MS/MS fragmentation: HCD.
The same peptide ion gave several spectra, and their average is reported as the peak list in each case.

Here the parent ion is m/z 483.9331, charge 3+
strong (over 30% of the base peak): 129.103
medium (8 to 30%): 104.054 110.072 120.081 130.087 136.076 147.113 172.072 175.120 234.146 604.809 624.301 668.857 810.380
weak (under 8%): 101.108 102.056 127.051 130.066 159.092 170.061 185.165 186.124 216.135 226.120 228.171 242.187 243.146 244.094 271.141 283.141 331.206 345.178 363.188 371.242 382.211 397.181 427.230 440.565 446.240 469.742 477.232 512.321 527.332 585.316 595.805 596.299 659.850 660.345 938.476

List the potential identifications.
IKGNVKWFNESK
Reliability: firm, 99%

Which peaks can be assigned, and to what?
101.108 imm. K
102.056 imm. E
120.081 imm. F
129.103 y1-H2O
130.087 y1-NH3
147.113 y1
159.092 imm. W
172.072 GN internal
186.124 KG internal
216.135 y2-H2O
228.171 VK internal
234.146 y2
242.187 b2
244.094 NE internal
271.141 GNV internal
345.178 y3-H2O
363.188 y3
397.181 y6-NH3++
446.240 y11+++
469.742 y7++
477.232 y4
512.321 b5
595.805 y10-H2O++
596.299 y10-NH3++
604.809 y10++
624.301 y5
659.850 y11-H2O++
660.345 y11-NH3++
668.857 y11++
810.380 y6
938.476 y7